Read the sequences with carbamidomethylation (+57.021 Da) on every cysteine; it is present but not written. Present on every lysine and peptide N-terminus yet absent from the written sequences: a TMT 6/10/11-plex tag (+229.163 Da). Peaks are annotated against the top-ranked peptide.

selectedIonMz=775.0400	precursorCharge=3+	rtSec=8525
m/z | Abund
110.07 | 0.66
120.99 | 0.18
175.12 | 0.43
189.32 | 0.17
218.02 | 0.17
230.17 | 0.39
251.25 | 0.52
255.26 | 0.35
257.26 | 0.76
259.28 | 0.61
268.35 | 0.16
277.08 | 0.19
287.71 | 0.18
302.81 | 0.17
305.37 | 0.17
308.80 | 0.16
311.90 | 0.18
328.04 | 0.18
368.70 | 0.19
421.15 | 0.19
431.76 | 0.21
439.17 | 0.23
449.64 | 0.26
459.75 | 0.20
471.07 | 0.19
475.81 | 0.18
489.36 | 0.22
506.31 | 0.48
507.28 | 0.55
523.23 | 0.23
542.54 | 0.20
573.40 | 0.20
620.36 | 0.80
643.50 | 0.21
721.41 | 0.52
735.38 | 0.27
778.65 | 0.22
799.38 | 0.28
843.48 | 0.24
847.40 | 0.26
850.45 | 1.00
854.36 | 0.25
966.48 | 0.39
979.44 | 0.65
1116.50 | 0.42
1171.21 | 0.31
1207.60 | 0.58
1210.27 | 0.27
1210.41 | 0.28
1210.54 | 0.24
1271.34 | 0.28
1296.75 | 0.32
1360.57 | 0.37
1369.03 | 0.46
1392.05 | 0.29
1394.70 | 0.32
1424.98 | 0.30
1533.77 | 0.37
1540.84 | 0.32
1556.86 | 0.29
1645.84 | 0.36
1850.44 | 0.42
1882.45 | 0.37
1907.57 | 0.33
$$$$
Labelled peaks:
850.45,b6
620.36,b4
110.07,immonium H
979.44,y8
1207.60,b9
507.28,b3
721.41,b5
506.31,y4
175.12,y1
1116.50,y9
230.17,tag ion
1360.57,y11
735.38,y6
847.40,y7-17
Best candidate: GGYLTEIEDHDENDFIAR
ID confidence: confident, 99%
Next best: none
Formula: C98[13C]4H152N25[15N]O36
Theoretical neutral mass: 2322.0967 Da
Mass error: +0.6 ppm
Backbone bonds with an ion: 10 of 17
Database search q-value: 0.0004

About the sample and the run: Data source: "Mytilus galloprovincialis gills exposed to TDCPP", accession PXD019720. Sample source (organism): Mytilus galloprovincialis. Recorded for this sample: run type: fraction series; material: gills; mixed conditions: control, solvent control (acetone) and TDCPP 10 µg/L at 7 and 28 days; extract: high pH reversed-phase peptide fraction; fraction: fraction 3. Enzymatic digestion was performed using trypsin. Analysis was carried out on LTQ Orbitrap Elite.